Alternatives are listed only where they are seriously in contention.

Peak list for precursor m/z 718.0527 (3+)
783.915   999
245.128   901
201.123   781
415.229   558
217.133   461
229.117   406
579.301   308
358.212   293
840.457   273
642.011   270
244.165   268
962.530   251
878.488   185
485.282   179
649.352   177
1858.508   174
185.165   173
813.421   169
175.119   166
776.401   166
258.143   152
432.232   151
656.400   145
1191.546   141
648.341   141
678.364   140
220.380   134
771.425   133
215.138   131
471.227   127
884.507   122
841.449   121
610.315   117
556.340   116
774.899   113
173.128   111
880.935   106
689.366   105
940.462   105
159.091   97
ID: VEPFLPGHYEVLDLKPNGK - 90%
PTMs: none | Chemical formula: C101H154N24O28 | Calculated monoisotopic mass: 2151.1364 Da | Intensity explained: 45% | Backbone bonds with an ion: 7 of 18 | Protein: Asparagine synthetase [glutamine-hydrolyzing] (ASNS, P08243) | Location: 177-195 | Protein's organism: Homo sapiens | Neutral mass: 2151.136 Da
Fragment matches:
201.123,a2
229.117,b2
358.212,int. PFL
415.229,y4
642.011,y17+++
656.400,y6
771.425,y7
774.899,y14-H2O++
783.915,y14++
840.457,y15++
884.507,y8
962.530,y17++

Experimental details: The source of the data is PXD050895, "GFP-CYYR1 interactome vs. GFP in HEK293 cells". The sample analysed here came from Homo sapiens. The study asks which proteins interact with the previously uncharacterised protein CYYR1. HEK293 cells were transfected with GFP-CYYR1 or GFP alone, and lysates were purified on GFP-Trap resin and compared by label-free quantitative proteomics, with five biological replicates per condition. Experimental condition: strain: HEK293; material: cell lysate; extract: GFP-Trap affinity pull-down. The sample was digested using trypsin. Instrument: Q Exactive HF-X; fragmentation: HCD.